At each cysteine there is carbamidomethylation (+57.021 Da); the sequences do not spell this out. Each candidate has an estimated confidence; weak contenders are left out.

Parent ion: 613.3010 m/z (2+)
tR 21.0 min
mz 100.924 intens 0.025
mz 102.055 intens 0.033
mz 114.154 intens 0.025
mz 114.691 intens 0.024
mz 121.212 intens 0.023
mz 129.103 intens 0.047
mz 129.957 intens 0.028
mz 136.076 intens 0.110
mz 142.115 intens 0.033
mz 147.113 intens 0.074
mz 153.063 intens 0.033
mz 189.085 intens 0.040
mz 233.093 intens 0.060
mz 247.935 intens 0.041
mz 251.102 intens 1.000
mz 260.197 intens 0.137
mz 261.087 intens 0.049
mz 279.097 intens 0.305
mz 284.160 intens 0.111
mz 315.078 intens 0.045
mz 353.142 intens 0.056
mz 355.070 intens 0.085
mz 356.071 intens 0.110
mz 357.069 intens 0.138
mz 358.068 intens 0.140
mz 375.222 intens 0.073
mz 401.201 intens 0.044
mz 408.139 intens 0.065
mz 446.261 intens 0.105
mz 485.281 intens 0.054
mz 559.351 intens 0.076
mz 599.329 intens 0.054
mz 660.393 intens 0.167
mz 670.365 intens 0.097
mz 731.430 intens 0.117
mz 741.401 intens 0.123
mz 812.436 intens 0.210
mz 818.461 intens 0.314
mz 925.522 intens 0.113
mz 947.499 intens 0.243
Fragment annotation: 147.113 is y1, 260.197 is y2, 375.222 is y3, 446.261 is y4, 559.351 is y5, 660.393 is y6, 731.430 is y7, 818.461 is y8, 947.499 is y9, 279.097 is b2, 408.139 is b3, 129.103 is y1-18, 261.087 is b2-18, 251.102 is a2, 401.201 is int. TLAD, 102.055 is immonium E, 136.076 is immonium Y
ID: DYESATLADIK - high, 99%
Modifications: none; Precursor mass error: +0.0 ppm; Matched intensity: 64%; Bond coverage: 9 of 10; Neutral mass: 1224.587 Da; Stretches of unproven order: D1-Y2
Probably co-isolated: TSILAAANPVGGR/2 at m/z 613.85, with 189.085 is b2, 485.281 is y5, 599.329 is y6, 670.365 is y7, 741.401 is y8, 812.436 is y9, 925.522 is y10

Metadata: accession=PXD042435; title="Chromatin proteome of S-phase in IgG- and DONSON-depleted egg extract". Species of origin: Xenopus laevis. The sample: material: egg extract replicating chromatin; fraction: band 06. Proteins were subjected to digestion with trypsin. MS/MS acquired on Orbitrap Fusion Lumos.